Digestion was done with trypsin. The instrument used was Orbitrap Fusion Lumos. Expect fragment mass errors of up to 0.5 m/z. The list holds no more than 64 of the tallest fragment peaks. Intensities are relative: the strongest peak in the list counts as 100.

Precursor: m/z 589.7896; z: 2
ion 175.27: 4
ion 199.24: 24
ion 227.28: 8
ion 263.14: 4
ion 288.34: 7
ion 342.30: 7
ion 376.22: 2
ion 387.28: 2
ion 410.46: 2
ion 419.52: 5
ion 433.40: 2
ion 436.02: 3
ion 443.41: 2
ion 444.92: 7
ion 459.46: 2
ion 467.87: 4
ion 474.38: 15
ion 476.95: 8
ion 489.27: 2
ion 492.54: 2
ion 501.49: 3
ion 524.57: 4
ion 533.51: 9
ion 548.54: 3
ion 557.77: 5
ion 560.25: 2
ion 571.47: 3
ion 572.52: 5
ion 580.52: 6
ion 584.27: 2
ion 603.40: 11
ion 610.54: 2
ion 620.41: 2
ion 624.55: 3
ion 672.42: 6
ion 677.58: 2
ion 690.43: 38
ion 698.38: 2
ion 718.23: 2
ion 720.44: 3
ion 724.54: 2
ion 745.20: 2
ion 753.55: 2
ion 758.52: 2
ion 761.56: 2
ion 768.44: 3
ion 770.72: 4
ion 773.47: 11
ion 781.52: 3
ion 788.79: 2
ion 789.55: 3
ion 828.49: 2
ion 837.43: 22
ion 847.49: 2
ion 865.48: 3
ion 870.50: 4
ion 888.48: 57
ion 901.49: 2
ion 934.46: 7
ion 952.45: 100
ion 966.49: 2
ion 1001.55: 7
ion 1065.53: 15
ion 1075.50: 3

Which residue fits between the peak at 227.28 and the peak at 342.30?
Observed 115.02, residue mass 115.03, matched to aspartate (D).

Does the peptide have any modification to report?
Yes, it carries oxidation on M4.

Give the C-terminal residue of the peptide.
R, that is, arginine.

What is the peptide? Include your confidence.
LLDM[+15.9949]SEGEIR (almost certain, 99%)

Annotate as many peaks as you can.
175.27: y1
288.34: y2
474.38: y4
603.40: y5
690.43: y6
837.43: y7
952.45: y8
1065.53: y9
533.51: y9²⁺
227.28: b2
342.30: b3
489.27: b4
672.42: y6-H2O
934.46: y8-H2O
199.24: a2

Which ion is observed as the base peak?
Ion: y8. m/z: 952.45. Corresponds to the last 8 residues (DMSEGEIR), charge 1+.

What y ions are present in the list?
y1, y2, y4, y5, y6, y7, y8 and y9.

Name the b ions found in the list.
b2, b3 and b4.